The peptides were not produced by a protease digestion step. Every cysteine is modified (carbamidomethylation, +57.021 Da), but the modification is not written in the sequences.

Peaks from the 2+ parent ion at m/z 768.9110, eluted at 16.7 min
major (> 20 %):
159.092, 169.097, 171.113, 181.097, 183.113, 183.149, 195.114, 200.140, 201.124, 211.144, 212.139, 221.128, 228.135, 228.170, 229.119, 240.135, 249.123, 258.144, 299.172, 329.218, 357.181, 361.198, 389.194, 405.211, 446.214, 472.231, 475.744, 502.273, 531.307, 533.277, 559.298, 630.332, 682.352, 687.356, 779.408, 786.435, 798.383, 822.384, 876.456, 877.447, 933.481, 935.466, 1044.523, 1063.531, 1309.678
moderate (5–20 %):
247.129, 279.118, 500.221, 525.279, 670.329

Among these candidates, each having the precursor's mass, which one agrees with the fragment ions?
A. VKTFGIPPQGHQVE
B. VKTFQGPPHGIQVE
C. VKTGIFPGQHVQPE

Select B (VKTFQGPPHGIQVE). Match counts for b and y ions: 5 for A, 8 for B and 5 for C.

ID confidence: 0.99
Marked peaks: 211.144 (b2-NH3), 228.170 (b2), 229.119 (y2-H2O), 247.129 (y2), 299.172 (internal GIQ), 329.218 (b3), 357.181 (y3-H2O), 389.194 (internal GPPH), 502.273 (internal PPHGI), 525.279 (b10^2+), 630.332 (internal PPHGIQ), 682.352 (y6), 779.408 (y7), 876.456 (y8), 933.481 (y9), 1044.523 (y10-NH3)